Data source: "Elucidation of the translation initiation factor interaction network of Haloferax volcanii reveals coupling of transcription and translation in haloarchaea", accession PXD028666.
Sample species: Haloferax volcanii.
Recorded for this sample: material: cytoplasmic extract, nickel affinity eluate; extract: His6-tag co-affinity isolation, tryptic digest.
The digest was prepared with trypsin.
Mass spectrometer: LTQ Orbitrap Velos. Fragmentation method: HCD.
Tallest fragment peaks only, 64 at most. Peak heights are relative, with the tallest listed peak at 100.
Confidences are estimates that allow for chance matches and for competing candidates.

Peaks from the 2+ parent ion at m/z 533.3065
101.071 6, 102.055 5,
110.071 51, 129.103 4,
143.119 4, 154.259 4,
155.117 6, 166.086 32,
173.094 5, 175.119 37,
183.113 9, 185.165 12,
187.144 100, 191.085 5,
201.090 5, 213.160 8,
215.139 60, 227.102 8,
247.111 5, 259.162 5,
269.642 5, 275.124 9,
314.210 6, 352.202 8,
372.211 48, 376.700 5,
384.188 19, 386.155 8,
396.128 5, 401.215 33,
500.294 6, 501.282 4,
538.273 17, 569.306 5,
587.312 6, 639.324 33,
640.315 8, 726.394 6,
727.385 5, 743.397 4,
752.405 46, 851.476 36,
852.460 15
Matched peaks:
175.12  y1 +R
401.22  y3 +PE
538.27  y4 +H
269.64  y4^2
639.32  y5 +T
752.41  y6 +L
851.48  y7 +V
215.14  b2 +TL
314.21  b3 +V
384.19  y3-17
187.14  a2
185.17  int LV-28
213.16  int LV
227.10  int PE
102.06  immonium E
110.07  immonium H
Plausible peptides: {"TLVLTHPER": "99%"}
PTMs: none; Formula: C47H80N14O14; Monoisotopic mass: 1064.5978 Da; Precursor mass error: +0.6 ppm; Intensity explained: 67%; Bonds covered: 6 of 8; Source protein: Winged helix-turn-helix transcriptional regulator (FQA18_15905, A0A558G7F8); Neutral mass: 1064.598 Da; Peptide ends: one end was not made by the enzyme; Stretches of unproven order: T1-L2, P7-E8